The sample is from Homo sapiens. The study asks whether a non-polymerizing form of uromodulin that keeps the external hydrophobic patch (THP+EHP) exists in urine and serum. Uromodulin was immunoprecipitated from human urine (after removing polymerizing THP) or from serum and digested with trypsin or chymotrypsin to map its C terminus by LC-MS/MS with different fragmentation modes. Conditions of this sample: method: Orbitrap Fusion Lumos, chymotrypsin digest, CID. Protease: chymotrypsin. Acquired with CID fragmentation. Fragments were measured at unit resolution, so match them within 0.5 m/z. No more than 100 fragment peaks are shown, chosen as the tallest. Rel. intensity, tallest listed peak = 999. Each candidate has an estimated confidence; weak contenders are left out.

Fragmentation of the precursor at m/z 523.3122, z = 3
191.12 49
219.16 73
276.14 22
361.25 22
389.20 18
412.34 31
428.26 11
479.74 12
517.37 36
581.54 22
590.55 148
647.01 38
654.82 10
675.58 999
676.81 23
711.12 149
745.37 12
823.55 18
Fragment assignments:
| m/z | ion |
|---|---|
| 191.12 | a2 |
| 219.16 | b2 |
| 276.14 | b3 |
| 361.25 | a4 |
| 389.20 | b4 |
| 412.34 | y8^2+ |
| 428.26 | y4 |
| 590.55 | y11^2+ |
| 647.01 | y12^2+ |
| 675.58 | y13^2+ |
| 711.12 | y14^2+ |
| 745.37 | b7 |
| 823.55 | y8 |
Best match: FAGLEQVPKGLPAKL [very strong, 99%]
Theoretical neutral mass: 1566.9134 Da | Precursor mass error: +0.9 ppm | Matched intensity: 94% | Observed mass: 1566.915 Da